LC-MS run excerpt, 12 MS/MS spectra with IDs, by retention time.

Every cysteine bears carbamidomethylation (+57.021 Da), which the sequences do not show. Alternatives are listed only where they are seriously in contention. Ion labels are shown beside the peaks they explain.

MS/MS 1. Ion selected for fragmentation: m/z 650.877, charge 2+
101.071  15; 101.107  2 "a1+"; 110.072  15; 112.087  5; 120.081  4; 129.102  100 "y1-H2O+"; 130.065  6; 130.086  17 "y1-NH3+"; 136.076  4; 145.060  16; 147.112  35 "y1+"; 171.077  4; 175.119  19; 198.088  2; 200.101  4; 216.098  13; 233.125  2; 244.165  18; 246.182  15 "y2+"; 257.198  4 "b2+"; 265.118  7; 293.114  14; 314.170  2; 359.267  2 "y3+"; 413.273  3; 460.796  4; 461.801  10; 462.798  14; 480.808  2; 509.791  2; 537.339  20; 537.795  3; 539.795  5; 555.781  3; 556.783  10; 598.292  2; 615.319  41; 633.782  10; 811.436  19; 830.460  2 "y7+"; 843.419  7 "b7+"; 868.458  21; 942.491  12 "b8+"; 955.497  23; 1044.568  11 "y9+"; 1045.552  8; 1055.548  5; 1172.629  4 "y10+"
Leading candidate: KKDVEENVLVK
Match confidence: confident, 99%
Calculated monoisotopic mass: 1299.7398 Da | Precursor neutral mass: 1299.739 Da

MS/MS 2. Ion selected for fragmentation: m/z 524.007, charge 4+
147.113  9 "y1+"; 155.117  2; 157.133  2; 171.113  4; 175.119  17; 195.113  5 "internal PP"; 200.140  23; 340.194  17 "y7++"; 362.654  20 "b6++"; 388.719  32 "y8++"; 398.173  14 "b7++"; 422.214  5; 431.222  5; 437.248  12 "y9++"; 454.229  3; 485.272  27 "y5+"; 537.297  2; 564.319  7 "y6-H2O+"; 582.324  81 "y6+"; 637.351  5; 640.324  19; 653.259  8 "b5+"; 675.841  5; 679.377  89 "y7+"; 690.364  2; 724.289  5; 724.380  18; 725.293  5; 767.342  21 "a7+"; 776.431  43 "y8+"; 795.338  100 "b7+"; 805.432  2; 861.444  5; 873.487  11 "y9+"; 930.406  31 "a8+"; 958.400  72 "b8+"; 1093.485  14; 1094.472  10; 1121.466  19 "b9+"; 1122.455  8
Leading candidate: RHDDEAAYYVPPPPPSGPK
Match confidence: confident, 99%
Calculated monoisotopic mass: 2092.0014 Da | Precursor neutral mass: 2091.999 Da

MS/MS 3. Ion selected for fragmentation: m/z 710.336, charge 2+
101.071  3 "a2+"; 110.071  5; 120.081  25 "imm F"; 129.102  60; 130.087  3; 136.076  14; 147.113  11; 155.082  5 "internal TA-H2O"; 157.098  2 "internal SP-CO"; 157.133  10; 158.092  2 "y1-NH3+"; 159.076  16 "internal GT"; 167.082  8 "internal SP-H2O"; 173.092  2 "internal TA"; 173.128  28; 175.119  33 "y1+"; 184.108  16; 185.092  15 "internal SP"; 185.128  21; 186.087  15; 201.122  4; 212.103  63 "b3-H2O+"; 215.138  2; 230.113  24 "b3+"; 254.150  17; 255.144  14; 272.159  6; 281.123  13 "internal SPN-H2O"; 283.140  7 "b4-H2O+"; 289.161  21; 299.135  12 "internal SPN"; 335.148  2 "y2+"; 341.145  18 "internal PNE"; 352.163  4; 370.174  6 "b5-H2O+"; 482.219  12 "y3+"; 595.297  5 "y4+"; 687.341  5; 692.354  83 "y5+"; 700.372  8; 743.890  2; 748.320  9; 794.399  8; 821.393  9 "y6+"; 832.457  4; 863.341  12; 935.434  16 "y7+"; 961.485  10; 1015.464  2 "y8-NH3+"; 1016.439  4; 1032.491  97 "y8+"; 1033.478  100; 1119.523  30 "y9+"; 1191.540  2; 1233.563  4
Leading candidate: AGTASPNEPIFCR
Match confidence: confident, 99%
Calculated monoisotopic mass: 1418.6612 Da | Precursor neutral mass: 1418.657 Da

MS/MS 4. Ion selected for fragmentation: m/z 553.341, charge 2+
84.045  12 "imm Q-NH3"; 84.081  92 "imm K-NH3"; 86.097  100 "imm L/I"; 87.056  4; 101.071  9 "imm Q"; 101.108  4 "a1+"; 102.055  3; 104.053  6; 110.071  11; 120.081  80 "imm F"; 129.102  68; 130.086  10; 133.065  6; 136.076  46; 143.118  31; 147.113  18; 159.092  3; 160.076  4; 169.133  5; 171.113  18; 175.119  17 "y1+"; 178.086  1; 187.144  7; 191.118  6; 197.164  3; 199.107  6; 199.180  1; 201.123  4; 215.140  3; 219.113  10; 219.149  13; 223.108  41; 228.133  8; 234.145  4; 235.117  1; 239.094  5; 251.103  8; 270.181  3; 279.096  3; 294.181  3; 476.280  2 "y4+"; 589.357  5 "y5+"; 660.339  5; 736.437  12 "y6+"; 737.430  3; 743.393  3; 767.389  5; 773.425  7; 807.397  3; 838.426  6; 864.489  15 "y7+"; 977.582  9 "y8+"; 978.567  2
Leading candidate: KLQFLTLSR
Match confidence: confident, 99%
Calculated monoisotopic mass: 1104.6655 Da | Precursor neutral mass: 1104.667 Da

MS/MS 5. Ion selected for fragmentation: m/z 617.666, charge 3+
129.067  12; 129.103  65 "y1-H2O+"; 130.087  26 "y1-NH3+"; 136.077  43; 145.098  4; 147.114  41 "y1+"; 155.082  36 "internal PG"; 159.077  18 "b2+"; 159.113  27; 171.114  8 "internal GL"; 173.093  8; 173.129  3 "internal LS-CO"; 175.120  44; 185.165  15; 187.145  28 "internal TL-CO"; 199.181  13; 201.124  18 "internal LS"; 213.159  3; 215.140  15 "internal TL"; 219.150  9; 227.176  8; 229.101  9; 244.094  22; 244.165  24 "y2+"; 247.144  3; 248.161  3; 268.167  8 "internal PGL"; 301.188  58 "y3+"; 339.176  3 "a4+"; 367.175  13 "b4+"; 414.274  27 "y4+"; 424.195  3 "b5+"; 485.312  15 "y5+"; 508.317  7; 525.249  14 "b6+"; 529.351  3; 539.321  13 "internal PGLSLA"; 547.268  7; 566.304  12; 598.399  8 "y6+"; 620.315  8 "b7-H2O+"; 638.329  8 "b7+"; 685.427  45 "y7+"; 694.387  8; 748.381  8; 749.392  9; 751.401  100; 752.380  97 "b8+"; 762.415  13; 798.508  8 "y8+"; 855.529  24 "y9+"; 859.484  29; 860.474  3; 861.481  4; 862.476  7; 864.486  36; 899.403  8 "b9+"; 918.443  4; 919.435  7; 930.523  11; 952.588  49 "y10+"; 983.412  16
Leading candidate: SAAHGTLNM(ox)PGLSLAIGPK
Match confidence: confident, 99%
Calculated monoisotopic mass: 1849.9720 Da | Precursor neutral mass: 1849.976 Da

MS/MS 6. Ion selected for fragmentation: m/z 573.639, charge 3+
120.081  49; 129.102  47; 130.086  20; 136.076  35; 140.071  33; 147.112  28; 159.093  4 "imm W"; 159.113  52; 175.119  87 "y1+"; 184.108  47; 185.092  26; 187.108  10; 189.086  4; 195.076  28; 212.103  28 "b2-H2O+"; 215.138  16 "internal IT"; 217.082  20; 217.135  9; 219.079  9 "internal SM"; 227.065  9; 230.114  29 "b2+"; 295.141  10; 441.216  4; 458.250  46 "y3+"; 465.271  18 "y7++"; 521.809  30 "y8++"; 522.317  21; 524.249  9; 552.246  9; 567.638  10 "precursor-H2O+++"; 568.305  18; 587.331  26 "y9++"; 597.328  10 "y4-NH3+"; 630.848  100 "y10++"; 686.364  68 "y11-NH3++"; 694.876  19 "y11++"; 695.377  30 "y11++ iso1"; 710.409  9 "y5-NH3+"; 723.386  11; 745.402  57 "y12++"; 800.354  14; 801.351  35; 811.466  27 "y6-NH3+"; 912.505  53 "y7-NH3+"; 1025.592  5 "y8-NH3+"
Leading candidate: QTTQSMITTLRPWR
Match confidence: confident, 99%
Calculated monoisotopic mass: 1717.8934 Da | Precursor neutral mass: 1717.895 Da

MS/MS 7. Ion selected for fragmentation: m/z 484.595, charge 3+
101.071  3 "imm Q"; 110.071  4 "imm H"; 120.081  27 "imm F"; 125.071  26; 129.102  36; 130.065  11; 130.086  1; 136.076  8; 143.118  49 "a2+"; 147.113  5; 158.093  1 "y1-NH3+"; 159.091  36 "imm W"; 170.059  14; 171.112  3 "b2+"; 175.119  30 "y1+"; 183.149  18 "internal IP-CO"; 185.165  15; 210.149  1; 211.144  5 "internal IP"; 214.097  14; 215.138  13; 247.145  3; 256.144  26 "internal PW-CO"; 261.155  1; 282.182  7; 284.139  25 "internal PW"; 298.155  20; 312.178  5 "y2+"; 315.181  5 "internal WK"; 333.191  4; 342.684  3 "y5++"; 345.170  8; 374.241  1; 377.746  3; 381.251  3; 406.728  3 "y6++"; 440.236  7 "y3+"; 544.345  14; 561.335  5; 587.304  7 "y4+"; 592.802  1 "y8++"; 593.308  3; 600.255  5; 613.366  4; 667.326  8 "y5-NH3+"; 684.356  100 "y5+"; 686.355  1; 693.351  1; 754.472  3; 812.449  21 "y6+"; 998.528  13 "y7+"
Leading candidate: GIPWWKPFQHR
Match confidence: confident, 99%
Calculated monoisotopic mass: 1450.7622 Da | Precursor neutral mass: 1450.763 Da

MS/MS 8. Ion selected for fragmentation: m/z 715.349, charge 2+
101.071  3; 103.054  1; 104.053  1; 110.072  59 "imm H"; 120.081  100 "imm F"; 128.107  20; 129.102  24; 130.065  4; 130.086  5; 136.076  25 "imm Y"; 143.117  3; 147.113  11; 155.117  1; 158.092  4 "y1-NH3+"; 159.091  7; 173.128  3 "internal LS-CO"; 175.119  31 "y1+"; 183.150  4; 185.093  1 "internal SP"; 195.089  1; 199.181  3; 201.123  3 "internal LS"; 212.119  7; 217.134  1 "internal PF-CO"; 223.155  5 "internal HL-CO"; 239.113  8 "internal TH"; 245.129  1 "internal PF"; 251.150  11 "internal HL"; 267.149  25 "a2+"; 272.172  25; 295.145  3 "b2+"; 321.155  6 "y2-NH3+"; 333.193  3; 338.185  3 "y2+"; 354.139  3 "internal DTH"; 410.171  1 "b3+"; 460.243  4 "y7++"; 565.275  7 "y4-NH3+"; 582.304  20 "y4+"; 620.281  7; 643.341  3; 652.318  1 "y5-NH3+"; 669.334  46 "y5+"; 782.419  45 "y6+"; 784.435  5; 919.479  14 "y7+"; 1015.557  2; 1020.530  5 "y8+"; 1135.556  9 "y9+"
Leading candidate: FFDTHLSPFYR
Match confidence: confident, 99%
Calculated monoisotopic mass: 1428.6826 Da | Precursor neutral mass: 1428.683 Da

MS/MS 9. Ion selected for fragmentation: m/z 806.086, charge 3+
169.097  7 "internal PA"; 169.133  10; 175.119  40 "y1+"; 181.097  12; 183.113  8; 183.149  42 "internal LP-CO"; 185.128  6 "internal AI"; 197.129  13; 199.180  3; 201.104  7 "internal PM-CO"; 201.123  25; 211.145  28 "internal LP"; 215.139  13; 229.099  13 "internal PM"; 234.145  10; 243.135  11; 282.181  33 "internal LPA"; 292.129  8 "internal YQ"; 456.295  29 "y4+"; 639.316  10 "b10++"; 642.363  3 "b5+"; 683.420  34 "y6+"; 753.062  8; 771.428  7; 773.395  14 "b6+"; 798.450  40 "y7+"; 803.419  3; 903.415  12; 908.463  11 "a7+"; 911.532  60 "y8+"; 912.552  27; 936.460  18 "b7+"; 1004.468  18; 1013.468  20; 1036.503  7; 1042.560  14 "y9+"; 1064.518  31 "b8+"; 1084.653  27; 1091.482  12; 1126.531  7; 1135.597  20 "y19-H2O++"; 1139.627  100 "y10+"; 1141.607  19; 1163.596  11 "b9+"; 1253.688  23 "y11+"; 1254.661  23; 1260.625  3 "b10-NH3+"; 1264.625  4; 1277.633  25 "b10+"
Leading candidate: KRIDEMYQVNPMLDNLPAIR
Match confidence: confident, 99%
Calculated monoisotopic mass: 2415.2403 Da | Precursor neutral mass: 2415.236 Da

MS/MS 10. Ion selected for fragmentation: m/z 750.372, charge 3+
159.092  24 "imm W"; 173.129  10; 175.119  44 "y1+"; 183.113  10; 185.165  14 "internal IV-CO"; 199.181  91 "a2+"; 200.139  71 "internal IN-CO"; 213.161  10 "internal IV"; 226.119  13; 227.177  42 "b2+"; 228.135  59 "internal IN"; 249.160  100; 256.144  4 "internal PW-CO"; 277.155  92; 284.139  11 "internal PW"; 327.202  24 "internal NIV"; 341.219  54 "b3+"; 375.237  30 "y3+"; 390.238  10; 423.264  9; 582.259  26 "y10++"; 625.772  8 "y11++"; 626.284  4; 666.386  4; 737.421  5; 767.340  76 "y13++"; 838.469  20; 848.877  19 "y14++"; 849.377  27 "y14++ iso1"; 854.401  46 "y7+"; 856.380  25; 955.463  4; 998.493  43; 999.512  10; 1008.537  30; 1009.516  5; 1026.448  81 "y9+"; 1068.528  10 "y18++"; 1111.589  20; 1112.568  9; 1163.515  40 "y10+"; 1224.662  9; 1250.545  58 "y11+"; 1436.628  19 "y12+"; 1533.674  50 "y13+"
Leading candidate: LINIVYPWSHGDNYSDLSR
Match confidence: confident, 99%
Calculated monoisotopic mass: 2248.0913 Da | Precursor neutral mass: 2248.094 Da
Likely also present: LYLLCTAGSVYIK [z=2] - 277.155 -> b2+, 390.238 -> b3+, 423.264 -> y3+, 666.386 -> y6+, 737.421 -> y7+, 838.469 -> y8+, 998.493 -> y9+, 1111.589 -> y10+, 1224.662 -> y11+

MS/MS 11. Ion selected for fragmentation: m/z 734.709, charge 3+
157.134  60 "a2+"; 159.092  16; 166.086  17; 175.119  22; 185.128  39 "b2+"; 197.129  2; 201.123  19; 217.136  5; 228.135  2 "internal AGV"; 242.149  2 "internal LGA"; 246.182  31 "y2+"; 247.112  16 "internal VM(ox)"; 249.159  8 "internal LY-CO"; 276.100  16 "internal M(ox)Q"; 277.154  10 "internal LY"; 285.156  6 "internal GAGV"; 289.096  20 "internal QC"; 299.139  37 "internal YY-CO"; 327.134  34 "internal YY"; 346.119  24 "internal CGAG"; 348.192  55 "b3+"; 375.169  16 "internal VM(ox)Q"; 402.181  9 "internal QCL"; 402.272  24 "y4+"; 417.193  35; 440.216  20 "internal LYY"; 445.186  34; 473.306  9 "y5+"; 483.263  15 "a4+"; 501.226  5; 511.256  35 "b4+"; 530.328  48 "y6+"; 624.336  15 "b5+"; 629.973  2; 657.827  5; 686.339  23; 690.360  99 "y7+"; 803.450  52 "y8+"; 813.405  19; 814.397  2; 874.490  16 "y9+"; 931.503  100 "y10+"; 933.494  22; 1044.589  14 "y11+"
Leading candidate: ALYYIVM(ox)QCLGAICGAGVVK
Match confidence: confident, 99%
Calculated monoisotopic mass: 2201.1047 Da | From protein: Aquaporin PIP1-1 (PIP1-1, P61837) | Position in protein: 132-151 | Precursor neutral mass: 2201.105 Da

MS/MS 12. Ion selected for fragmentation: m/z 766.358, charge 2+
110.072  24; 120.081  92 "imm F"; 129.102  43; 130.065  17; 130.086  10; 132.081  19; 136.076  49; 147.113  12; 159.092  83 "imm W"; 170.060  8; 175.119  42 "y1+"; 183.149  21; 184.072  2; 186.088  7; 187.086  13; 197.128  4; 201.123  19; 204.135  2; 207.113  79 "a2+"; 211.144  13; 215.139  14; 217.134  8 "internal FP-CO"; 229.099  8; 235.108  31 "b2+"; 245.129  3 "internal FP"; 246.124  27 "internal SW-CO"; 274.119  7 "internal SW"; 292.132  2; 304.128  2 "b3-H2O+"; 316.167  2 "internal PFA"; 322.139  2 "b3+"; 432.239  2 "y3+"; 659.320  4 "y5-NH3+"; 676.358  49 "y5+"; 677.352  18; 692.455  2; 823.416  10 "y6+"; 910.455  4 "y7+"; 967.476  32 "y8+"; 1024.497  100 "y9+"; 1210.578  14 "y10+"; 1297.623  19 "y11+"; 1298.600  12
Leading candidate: SFSWGGSFPFAWR
Match confidence: confident, 99%
Calculated monoisotopic mass: 1530.7044 Da | Precursor neutral mass: 1530.701 Da

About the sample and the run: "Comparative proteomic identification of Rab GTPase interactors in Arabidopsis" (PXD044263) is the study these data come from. Organism of origin: Arabidopsis thaliana. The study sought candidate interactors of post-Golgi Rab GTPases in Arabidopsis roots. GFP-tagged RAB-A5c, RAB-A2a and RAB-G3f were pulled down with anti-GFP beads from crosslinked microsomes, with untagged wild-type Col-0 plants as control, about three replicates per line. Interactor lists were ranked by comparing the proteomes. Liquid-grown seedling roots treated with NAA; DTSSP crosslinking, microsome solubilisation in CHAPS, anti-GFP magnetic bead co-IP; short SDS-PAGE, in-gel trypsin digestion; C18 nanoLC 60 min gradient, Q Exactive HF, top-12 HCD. Sample details: strain: Col-0; material: roots; treatment: naphthyl acetic acid; dose: 5 µM; time: 3 days after treatment (17 days growth); medium: 0.3x Murashige and Skoog, 1% sucrose, liquid; extract: anti-GFP co-immunoprecipitation of crosslinked microsomes. Cleaved with trypsin.